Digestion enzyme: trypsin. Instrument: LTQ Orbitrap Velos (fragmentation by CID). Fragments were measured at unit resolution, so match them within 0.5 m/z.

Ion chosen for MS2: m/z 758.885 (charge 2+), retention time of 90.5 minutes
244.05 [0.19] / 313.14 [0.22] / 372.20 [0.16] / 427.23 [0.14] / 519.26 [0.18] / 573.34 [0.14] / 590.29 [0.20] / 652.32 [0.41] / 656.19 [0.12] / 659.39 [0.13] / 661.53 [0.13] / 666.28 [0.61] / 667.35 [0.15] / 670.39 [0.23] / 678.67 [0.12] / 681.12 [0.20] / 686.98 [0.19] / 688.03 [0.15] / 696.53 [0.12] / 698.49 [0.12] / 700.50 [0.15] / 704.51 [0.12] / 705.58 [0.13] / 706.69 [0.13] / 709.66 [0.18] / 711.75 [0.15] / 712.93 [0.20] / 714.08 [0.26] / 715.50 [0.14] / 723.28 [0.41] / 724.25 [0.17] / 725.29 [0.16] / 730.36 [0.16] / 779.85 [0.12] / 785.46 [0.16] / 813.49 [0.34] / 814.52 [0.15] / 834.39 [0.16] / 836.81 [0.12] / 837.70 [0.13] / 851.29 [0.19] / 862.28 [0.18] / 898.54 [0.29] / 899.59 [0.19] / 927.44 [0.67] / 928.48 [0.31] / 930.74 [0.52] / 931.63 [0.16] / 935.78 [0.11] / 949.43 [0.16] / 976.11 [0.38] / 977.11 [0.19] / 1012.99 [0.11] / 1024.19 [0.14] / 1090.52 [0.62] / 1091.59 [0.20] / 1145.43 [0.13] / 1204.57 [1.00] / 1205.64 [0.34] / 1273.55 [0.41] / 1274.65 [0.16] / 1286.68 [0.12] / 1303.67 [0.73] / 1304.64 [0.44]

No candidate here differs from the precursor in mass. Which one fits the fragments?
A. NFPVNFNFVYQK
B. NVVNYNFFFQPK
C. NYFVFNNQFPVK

NVVNYNFFFQPK, choice B. b and y ion matches: 0 for A, 17 for B and 2 for C.

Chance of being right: 0.99
Assignments:
- 244.05: y(2)
- 313.14: b(3)
- 372.20: y(3)
- 427.23: b(4)
- 519.26: y(4)
- 573.34: b(5)-NH3
- 590.29: b(5)
- 652.32: y(10)(2+)
- 666.28: y(5)
- 667.35: y(5)+i
- 813.49: y(6)
- 814.52: y(6)+i
- 834.39: b(7)-NH3
- 851.29: b(7)
- 927.44: y(7)
- 928.48: y(7)+i
- 1090.52: y(8)
- 1091.59: y(8)+i
- 1145.43: b(9)
- 1204.57: y(9)
- 1205.64: y(9)+i
- 1273.55: b(10)
- 1274.65: b(10)+i
- 1303.67: y(10)
- 1304.64: y(10)+i